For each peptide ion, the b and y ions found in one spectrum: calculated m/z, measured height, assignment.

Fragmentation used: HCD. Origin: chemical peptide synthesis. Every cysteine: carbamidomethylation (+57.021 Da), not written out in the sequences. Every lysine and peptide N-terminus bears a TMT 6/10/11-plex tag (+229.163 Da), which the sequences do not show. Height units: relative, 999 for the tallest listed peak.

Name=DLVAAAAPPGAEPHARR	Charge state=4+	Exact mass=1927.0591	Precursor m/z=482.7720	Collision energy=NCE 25
m/z | Height | assignment
--- | --- | ---
544.291 | 999 | y10^2
363.197 | 420 | y10^3
495.765 | 390 | y9^2
699.424 | 340 | b5
628.387 | 310 | b4
770.461 | 210 | b6
579.810 | 180 | y11^2
557.350 | 170 | b3
841.498 | 170 | b7
615.329 | 140 | y12^2
458.281 | 90 | b2
650.847 | 80 | y13^2
175.119 | 50 | y1
686.366 | 50 | y14^2
447.239 | 40 | y8^2
318.688 | 30 | y5^2
330.846 | 30 | y9^3
636.369 | 30 | y5
345.197 | 20 | b1

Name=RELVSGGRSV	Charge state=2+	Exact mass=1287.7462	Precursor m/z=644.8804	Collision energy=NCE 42
m/z | Height | assignment
--- | --- | ---
542.825 | 999 | b8^2
205.118 | 714 | y2
386.271 | 701 | b1
903.489 | 619 | y9
562.294 | 476 | y6
774.447 | 476 | y8
586.341 | 428 | b9^2
928.541 | 392 | b7
118.086 | 214 | y1
464.774 | 214 | b7^2
515.314 | 214 | b2
661.363 | 214 | y7
475.262 | 190 | y5
727.466 | 178 | b4
436.264 | 166 | b6^2
361.219 | 119 | y3
407.753 | 119 | b5^2
871.520 | 71 | b6
418.241 | 59 | y4

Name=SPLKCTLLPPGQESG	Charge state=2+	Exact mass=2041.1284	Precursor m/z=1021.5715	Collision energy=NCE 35
m/z | Height | assignment
--- | --- | ---
671.299 | 999 | y7
686.425 | 470 | b8^2
629.883 | 430 | b7^2
1258.759 | 360 | b7
1371.843 | 310 | b8
574.247 | 160 | y6
1145.675 | 140 | b6
317.202 | 70 | b1
884.597 | 60 | b4
734.952 | 30 | b9^2
1044.628 | 30 | b5
527.339 | 20 | b3
163.071 | 10 | y2
784.384 | 10 | y8
940.539 | 10 | b13^2

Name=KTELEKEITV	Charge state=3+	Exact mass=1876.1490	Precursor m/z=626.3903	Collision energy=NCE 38
m/z | Height | assignment
--- | --- | ---
409.263 | 999 | b3^2
530.326 | 483 | b5^2
219.134 | 387 | y2
773.476 | 322 | b7^2
465.805 | 290 | b4^2
409.763 | 258 | y5^2
294.218 | 226 | b1^2
818.518 | 193 | y5
344.742 | 161 | b2^2
530.826 | 161 | y7^2
830.018 | 161 | b8^2
1060.645 | 161 | y7
947.561 | 129 | y6
708.955 | 97 | b6^2
1059.645 | 97 | b5
1290.735 | 97 | y9
118.086 | 64 | y1
817.518 | 64 | b3
930.602 | 64 | b4
1189.688 | 32 | y8

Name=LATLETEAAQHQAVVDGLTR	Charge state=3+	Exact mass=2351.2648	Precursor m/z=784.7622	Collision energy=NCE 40
m/z | Height | assignment
--- | --- | ---
446.272 | 999 | y4
757.466 | 480 | b5
830.473 | 410 | y8
515.339 | 370 | b3
628.423 | 350 | b4
987.556 | 310 | b7
175.119 | 300 | y1
958.532 | 300 | y9
343.254 | 250 | b1
1058.593 | 250 | b8
858.513 | 220 | b6
414.291 | 210 | b2
759.436 | 180 | y7
1129.630 | 160 | b9
660.367 | 150 | y6
1095.591 | 150 | y10
561.299 | 100 | y5
1257.689 | 80 | b10
761.907 | 70 | b12^2
697.878 | 60 | b11^2
276.167 | 40 | y2
797.425 | 40 | b13^2
1223.649 | 40 | y11
1294.686 | 30 | y12
548.299 | 20 | y10^2
1365.723 | 20 | y13
389.251 | 10 | y3